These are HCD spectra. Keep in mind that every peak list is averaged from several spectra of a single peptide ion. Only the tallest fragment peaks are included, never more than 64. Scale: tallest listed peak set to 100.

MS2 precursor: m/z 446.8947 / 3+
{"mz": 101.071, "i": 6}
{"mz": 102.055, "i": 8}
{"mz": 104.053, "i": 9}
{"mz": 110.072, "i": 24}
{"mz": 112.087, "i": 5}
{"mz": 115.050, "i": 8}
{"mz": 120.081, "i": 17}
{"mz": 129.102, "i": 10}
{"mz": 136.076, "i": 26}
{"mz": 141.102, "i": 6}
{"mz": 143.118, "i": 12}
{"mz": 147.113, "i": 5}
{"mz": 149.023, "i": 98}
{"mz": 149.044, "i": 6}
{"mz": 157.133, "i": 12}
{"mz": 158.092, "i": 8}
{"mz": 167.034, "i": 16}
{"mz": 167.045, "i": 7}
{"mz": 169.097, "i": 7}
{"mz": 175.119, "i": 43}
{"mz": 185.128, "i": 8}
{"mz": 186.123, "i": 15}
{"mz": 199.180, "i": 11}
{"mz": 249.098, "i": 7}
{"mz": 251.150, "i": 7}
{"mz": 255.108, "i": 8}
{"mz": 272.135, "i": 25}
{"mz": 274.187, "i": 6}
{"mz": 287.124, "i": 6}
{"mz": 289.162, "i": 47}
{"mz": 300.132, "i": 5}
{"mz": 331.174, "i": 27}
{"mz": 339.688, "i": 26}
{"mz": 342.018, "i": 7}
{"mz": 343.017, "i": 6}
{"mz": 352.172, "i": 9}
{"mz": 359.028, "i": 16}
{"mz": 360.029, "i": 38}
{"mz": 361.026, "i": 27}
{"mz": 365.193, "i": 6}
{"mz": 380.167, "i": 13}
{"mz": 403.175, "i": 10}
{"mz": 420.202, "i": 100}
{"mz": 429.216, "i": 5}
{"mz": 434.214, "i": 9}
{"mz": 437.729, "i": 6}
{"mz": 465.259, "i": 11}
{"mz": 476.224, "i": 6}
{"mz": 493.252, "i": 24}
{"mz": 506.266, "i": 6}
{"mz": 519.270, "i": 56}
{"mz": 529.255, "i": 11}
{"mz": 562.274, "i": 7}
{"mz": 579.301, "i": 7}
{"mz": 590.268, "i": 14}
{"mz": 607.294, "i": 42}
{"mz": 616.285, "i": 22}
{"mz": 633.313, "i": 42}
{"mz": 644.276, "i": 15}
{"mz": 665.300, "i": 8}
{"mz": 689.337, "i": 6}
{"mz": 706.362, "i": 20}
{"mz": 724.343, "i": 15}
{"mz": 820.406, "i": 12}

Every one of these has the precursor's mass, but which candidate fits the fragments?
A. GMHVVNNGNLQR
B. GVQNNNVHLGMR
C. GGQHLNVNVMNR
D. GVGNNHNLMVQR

C fits best. b and y ions matched: 1 for A, 1 for B, 11 for C and 2 for D.

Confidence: high
Explained peaks: {"y1+": 175.12, "y2+": 289.16, "y3+": 420.20, "y4+": 519.27, "y5+": 633.31, "b2+": 115.05, "b4+": 380.17, "b5+": 493.25, "b6+": 607.29, "b7+": 706.36, "b8+": 820.41, "y1-NH3+": 158.09, "y2-NH3+": 272.14, "y3-NH3+": 403.18, "y5-NH3+": 616.29, "b5-NH3+": 476.22, "b6-NH3+": 590.27, "b7-NH3+": 689.34, "a4+": 352.17, "a5+": 465.26, "a6+": 579.30, "HL internal": 251.15, "HLN internal": 365.19, "immonium Q": 101.07, "immonium M": 104.05, "immonium H": 110.07, "immonium R-NH3": 112.09}